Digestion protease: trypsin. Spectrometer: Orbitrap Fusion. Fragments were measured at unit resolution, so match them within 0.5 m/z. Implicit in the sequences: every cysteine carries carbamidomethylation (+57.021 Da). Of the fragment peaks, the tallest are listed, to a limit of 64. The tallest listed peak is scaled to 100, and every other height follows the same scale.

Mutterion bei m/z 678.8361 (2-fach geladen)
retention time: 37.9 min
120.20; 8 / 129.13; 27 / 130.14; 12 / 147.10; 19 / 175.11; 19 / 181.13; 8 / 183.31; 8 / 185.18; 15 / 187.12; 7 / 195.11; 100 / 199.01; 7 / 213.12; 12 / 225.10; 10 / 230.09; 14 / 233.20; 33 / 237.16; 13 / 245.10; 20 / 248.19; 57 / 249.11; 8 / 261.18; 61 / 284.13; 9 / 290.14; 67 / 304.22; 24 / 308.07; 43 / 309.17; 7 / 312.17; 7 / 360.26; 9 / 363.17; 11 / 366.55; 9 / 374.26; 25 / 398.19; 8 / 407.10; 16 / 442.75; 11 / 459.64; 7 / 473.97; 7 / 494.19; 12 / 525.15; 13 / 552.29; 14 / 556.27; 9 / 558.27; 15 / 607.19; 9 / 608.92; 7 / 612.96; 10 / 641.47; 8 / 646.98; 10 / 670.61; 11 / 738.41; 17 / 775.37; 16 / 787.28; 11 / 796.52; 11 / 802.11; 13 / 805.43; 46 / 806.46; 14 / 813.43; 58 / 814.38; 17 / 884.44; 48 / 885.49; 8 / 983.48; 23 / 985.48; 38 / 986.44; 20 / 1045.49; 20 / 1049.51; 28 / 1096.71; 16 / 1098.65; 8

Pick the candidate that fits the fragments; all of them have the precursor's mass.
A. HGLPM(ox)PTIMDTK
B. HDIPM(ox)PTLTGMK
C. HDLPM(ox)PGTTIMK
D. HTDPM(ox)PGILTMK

HGLPM(ox)PTIMDTK, candidate A. The b and y ions that match come to 11 for A, 3 for B, 3 for C and 1 for D.

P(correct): 99%
Fragment assignments: y1+ (147.10); y2+ (248.19); y3+ (363.17); y4+ (494.19); y5+ (607.19); y7+ (805.43); y9+ (1049.51); b2+ (195.11); b3+ (308.07); b5+ (552.29); y1-H2O+ (129.13); b3-H2O+ (290.14); y7+ 13C (806.46)